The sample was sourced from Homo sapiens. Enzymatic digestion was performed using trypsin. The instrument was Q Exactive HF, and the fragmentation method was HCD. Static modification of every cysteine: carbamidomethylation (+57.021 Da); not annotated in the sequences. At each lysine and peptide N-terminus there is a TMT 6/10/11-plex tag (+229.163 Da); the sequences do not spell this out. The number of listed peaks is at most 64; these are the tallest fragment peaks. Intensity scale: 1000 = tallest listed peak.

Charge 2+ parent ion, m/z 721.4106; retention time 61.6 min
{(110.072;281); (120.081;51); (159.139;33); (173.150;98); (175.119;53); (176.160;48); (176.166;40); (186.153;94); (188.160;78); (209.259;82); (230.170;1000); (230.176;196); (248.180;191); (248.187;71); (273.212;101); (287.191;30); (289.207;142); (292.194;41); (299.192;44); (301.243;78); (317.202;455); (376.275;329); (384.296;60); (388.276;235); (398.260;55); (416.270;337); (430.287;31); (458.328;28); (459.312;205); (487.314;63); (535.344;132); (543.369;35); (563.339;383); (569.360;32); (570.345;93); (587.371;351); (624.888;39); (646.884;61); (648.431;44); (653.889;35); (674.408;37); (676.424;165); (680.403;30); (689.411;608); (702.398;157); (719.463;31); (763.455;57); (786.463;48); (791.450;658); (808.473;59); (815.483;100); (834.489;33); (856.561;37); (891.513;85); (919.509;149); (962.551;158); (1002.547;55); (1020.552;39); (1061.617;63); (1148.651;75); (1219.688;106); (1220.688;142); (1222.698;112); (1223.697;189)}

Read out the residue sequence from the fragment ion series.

From precursor m/z 721.4106 and charge 2+, the neutral mass comes to 1440.807 Da.

b ladder as read from the N-terminus, with a proton (1.007) as the base:
b1 317.202: +316.195 = S with the terminal +229.16
b2 416.270: +99.068 = V
b3 563.339: +147.069 = F
b4 676.424: +113.085 = L/I
b5 791.450: +115.026 = D
b6 919.509: +128.059 = Q
Mass difference, last b ion to MH+ minus H2O: 504.29 = a gap that fits K(+229.16) + M(+15.99) (order open)

What the steps support is SVFLDQ{504.29}; they leave the rest open. Any L could be I.

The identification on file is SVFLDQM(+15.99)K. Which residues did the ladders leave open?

- M(+15.99)K(+229.16): calculated 504.293, observed 504.29
The peptide's calculated mass is 1440.805 Da.

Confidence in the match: 0.99
Peak annotations: 120.081 (immonium F) | 230.170 (whole tag) | 289.207 (a1) | 317.202 (b1) | 376.275 (y1) | 388.276 (a2) | 398.260 (b2-18) | 416.270 (b2) | 459.312 (y2-64) | 535.344 (a3) | 563.339 (b3) | 587.371 (y3-64) | 648.431 (a4) | 676.424 (b4) | 689.411 (p-64^2+) | 702.398 (y4-64) | 763.455 (a5) | 791.450 (b5) | 815.483 (y5-64) | 891.513 (a6) | 919.509 (b6) | 962.551 (y6-64) | 1002.547 (b7-64) | 1061.617 (y7-64)